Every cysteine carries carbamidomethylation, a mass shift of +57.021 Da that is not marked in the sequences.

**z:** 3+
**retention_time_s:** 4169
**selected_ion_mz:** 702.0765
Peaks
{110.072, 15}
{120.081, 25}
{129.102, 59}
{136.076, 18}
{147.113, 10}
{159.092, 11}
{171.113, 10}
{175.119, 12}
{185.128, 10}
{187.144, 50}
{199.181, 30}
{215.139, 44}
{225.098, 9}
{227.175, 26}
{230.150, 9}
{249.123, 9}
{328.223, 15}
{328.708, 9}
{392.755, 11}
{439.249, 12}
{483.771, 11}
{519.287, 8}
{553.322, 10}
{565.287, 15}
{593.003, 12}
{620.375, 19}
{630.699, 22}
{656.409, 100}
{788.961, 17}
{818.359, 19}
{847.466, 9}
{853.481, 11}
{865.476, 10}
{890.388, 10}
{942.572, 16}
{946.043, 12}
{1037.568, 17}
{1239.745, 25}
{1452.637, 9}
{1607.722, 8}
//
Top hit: TLLAEHSLPTVGTKPVITAR
Probability: 0.90
Modified residues: none
Precursor error: +1.2 ppm
Bond coverage: 9 of 19
Protein's organism: Phaffia rhodozyma
Neutral mass: 2103.208 Da
Residues whose order the peaks leave open: T1-L2, H6-L8, P9-V11, G12-T13, P15-A19
Fragment matches: 110.072 = imm(H) | 175.119 = y1 | 185.128 = internal LA | 187.144 = a2 | 199.181 = internal LL-CO | 215.139 = b2 | 225.098 = internal HS | 227.175 = internal LL | 230.150 = internal TK | 328.223 = b3 | 328.708 = y6++ | 392.755 = y7++ | 593.003 = y17+++ | 620.375 = y12++ | 630.699 = y18+++ | 656.409 = y6 | 788.961 = y15++ | 847.466 = b8-H2O | 853.481 = y16++ | 865.476 = b8 | 942.572 = y9 | 1239.745 = y12

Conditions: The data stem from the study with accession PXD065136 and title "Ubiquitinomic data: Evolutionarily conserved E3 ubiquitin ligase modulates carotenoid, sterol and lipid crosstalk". This sample is of Phaffia rhodozyma origin. Recorded for this sample: strain: CBS 6938; genotype: wild type; material: cells; time: 12 h culture; extract: K-ε-GG ubiquitin remnant peptide enrichment. Proteins were proteolysed with trypsin. For these measurements the instrument was Q Exactive HF-X and fragmentation was done by HCD.